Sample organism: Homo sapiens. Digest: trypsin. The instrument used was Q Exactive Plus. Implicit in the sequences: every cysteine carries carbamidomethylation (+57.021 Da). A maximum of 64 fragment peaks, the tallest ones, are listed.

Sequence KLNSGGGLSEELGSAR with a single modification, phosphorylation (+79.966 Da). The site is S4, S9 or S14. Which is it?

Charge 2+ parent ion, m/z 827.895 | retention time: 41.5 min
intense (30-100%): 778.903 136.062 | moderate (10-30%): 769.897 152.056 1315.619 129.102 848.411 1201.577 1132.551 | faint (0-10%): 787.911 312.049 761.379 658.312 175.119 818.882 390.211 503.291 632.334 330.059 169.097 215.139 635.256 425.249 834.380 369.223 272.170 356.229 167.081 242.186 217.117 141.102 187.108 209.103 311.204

The residue carrying it is S4: KLNS[Phospho]GGGLSEELGSAR. There is a fit between y8 at 848.411 and y12 at 1132.551 and S4, and none between y8 at 848.411 and y12 at 1132.551 and S9. On the basis of y7 at 761.379, y8 at 848.411 and y12 at 1132.551, the site that fits is S4, not S14.

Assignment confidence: near certain
Annotation: 175.119 y1, 242.186 b2, 356.229 b3, 390.211 y4, 425.249 b4-H3PO4, 503.291 y5, 632.334 y6, 658.312 y14-H3PO4 2+, 761.379 y7, 778.903 precursor-H3PO4 2+, 818.882 precursor-H2O 2+, 848.411 y8, 1132.551 y12, 1201.577 y13-H3PO4, 1315.619 y14-H3PO4